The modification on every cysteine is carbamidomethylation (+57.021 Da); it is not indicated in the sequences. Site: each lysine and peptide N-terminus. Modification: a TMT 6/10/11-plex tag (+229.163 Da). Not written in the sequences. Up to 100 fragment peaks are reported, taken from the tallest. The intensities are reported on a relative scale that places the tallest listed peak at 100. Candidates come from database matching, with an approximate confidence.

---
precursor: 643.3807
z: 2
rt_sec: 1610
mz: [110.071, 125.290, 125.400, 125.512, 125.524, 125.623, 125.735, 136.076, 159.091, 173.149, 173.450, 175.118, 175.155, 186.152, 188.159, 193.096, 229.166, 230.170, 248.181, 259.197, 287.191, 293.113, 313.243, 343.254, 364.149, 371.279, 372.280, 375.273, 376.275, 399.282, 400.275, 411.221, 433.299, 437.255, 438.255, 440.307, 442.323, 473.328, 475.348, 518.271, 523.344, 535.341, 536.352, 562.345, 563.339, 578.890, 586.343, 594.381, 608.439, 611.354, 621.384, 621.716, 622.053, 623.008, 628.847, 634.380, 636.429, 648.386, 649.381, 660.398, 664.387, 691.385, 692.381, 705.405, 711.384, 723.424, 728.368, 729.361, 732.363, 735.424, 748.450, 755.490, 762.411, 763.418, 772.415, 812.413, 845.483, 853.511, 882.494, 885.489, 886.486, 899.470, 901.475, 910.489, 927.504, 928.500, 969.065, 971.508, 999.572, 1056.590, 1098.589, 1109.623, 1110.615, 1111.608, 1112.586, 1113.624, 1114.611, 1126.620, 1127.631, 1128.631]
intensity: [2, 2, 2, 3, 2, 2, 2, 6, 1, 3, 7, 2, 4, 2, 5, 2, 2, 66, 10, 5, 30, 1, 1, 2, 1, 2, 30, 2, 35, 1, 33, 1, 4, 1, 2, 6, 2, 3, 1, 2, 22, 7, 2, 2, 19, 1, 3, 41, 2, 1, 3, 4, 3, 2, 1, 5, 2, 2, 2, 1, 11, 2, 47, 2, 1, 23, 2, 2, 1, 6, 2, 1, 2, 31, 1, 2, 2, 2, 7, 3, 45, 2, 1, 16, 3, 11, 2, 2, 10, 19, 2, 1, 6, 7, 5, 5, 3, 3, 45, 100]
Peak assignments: 136.076 = imm(Y), 230.170 = whole tag, 259.197 = a1, 287.191 = b1, 293.113 = internal-YE, 364.149 = internal-YEA, 372.280 = a2, 376.275 = y1, 400.275 = b2, 523.344 = y2, 535.341 = a3, 563.339 = b3, 594.381 = y3, 634.380 = precursor-H2O^2, 664.387 = a4, 692.381 = b4, 723.424 = y4, 735.424 = a5, 763.418 = b5, 882.494 = a6, 886.486 = y5, 910.489 = b6, 999.572 = y6
Peptide candidates:
- GIYEAFK (prob. 99%)
Mods: only the fixed ones
Elemental formula: C56[13C]8H98N10[15N]2O15
Mass error: -1.2 ppm
Cleavages seen: 6 of 6
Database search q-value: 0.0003
From protein: T-complex protein 1 subunit beta (CCT2, Q940P8)
Protein positions: 487-493
Species: Arabidopsis thaliana
Neutral mass: 1284.747 Da
Residues whose order the peaks leave open: none

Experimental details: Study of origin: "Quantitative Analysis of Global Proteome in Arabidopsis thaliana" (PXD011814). Source organism: Arabidopsis thaliana. Sample conditions: material: seedling. The peptides result from digestion with trypsin. Note that the data were acquired on Q Exactive with HCD fragmentation.